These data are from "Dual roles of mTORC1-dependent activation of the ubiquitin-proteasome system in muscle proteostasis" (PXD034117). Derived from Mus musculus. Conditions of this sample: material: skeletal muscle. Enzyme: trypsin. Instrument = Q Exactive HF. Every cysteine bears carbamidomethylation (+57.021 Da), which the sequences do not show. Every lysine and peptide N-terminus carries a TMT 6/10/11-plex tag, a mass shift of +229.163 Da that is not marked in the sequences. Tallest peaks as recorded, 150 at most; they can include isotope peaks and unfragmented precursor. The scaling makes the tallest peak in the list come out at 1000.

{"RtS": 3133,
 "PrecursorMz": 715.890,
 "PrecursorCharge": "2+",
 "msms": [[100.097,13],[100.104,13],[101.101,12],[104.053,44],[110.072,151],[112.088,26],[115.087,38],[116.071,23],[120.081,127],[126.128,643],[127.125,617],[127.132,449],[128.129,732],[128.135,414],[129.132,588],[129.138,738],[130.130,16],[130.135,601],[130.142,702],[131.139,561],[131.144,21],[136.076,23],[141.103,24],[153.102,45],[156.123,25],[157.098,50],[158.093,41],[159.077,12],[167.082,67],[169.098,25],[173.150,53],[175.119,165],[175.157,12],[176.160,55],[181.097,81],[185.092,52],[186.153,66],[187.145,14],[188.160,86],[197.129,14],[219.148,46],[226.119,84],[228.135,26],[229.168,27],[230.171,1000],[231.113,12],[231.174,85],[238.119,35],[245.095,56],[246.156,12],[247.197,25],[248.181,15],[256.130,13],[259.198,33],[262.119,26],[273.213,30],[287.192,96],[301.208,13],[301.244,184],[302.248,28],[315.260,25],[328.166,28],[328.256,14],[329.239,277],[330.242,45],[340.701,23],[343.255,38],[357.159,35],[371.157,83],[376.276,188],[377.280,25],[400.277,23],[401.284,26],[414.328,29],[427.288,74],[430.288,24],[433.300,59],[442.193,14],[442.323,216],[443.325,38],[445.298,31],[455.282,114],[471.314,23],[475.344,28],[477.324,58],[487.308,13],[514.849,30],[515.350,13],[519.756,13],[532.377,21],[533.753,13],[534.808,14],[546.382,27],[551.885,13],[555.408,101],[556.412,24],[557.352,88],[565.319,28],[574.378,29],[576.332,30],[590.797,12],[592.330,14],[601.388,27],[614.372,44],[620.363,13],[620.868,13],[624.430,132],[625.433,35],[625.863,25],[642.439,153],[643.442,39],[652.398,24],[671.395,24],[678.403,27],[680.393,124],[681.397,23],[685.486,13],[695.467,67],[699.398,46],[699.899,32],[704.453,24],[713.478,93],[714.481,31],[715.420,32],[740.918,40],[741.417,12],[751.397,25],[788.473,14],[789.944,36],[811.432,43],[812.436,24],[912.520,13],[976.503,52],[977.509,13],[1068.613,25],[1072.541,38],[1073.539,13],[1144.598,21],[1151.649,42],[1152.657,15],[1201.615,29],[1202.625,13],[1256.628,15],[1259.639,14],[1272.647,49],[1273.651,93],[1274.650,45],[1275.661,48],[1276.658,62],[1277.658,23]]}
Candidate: GPAPQMFNLAR
Reliability: tentative
Ion assignments: {"104.053": "M immonium", "112.088": "R-NH3 immonium", "120.081": "F immonium", "126.128": "reporter", "127.125": "reporter", "127.132": "reporter", "128.129": "reporter", "128.135": "reporter", "129.132": "reporter", "129.138": "reporter", "130.130": "reporter", "130.135": "reporter", "130.142": "reporter", "131.139": "reporter", "131.144": "reporter", "158.093": "y1-NH3", "175.119": "y1", "230.171": "tag ion", "231.174": "tag ion isotope", "246.156": "y2", "259.198": "a1", "287.192": "b1", "427.288": "a3", "455.282": "b3", "652.398": "a5", "680.393": "b5", "681.397": "b5 isotope", "751.397": "y6", "811.432": "b6", "812.436": "b6 isotope", "976.503": "y8", "977.509": "y8 isotope", "1072.541": "b8", "1073.539": "b8 isotope", "1144.598": "y10"}